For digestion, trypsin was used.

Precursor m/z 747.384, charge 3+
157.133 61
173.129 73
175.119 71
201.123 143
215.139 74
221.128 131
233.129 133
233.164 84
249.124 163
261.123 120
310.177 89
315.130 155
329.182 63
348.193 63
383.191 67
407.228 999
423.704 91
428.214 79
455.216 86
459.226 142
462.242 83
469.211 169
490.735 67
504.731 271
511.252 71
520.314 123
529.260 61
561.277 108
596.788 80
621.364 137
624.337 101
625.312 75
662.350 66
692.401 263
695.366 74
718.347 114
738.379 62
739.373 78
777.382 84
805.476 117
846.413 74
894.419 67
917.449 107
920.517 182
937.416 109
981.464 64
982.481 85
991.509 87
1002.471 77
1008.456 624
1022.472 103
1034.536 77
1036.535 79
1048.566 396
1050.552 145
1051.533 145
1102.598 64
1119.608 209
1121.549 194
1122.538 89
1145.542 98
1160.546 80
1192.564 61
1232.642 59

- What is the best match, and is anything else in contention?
  NPIHVTDC[Carbamidomethyl]ALAGADIATIPYK
Conf.: 99%
Alternative assignments: nothing close

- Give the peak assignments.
  173.129: internal VT-CO
201.123: internal VT
215.139: internal TI
233.129: internal PY-CO
261.123: internal PY
310.177: y2
315.130: internal AGAD
407.228: y3
462.242: b4
469.211: b8^2
504.731: b9^2
520.314: y4
561.277: b10^2
596.788: b11^2
621.364: y5
625.312: b12^2
662.350: b6
692.401: y6
718.347: b14^2
777.382: b7
805.476: y7
917.449: b18^2
920.517: y8
937.416: b8
1008.456: b9
1048.566: y10
1102.598: y11-NH3
1119.608: y11
1121.549: b10
1192.564: b11

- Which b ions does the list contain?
  b4, b6, b7, b8, b9, b10, b11, b12, b14 and b18.